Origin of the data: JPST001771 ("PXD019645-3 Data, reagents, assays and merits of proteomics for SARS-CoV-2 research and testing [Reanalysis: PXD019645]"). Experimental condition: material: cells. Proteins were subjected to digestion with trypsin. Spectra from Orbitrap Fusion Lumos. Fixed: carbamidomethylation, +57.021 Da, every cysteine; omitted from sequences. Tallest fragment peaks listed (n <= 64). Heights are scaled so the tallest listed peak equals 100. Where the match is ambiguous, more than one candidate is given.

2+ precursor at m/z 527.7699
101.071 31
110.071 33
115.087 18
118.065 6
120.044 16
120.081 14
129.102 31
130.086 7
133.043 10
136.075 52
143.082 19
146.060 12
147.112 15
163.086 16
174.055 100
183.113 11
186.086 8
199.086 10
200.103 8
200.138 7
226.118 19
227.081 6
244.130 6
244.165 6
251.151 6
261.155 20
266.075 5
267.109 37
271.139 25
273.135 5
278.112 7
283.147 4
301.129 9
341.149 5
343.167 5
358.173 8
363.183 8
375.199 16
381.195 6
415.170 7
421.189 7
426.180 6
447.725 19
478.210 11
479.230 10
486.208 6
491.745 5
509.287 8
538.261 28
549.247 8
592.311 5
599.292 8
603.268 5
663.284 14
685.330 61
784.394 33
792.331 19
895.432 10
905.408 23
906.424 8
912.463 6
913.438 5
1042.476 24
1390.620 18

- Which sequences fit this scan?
  AAQVFYNNK
Posterior probability: 0.99

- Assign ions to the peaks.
  147.112 = y1 +K | 261.155 = y2 +N | 375.199 = y3 +N | 538.261 = y4 +Y | 685.330 = y5 +F | 343.167 = y5(2+) | 784.394 = y6 +V | 912.463 = y7 +Q | 143.082 = b2 +AA | 271.139 = b3 +Q | 129.102 = y1-18 | 130.086 = y1-17 | 244.130 = y2-17 | 358.173 = y3-17 | 895.432 = y7-17 | 115.087 = a2 | 101.071 = imm(Q) | 120.081 = imm(F) | 136.075 = imm(Y)